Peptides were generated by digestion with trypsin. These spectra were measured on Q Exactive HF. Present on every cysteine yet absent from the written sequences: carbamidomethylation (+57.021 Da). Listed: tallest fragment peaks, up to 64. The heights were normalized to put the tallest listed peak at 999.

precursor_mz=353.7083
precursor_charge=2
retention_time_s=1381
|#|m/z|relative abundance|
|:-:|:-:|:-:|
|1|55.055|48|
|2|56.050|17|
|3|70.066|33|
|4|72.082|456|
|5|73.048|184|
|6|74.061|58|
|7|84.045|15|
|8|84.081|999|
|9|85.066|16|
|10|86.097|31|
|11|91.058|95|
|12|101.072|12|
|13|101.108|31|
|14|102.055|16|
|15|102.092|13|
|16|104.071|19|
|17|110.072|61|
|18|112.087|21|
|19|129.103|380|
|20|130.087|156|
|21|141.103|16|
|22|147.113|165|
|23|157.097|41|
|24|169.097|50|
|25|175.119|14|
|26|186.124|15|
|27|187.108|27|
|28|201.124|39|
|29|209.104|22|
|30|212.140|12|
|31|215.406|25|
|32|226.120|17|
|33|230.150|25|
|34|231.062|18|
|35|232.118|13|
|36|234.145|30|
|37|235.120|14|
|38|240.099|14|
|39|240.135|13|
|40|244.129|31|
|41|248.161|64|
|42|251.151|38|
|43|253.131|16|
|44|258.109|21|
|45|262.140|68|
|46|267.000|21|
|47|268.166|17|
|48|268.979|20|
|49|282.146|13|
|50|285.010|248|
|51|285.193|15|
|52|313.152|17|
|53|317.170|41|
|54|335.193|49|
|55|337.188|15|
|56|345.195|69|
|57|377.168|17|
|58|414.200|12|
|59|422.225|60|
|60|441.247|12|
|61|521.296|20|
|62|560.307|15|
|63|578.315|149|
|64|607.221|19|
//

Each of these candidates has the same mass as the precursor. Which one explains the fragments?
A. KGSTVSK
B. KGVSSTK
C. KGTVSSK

The answer is B. Matches (b and y ions) = 6 for A, 9 for B and 6 for C.

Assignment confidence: 99%
Fragment annotation: 84.081: immonium K-NH3; 72.082: immonium V; 129.103: y1-H2O; 147.113: y1; 130.087: y1-NH3; 578.315: y6; 345.195: precursor-NH3^2+; 248.161: y2; 422.225: y4; 74.061: immonium T; 169.097: b2-NH3; 335.193: y3; 101.108: a1; 244.129: int. GVS; 230.150: y2-H2O; 521.296: y5; 268.166: b3-NH3; 226.120: int. GVS-H2O; 285.193: b3; 186.124: b2; 560.307: b6; 441.247: b5-H2O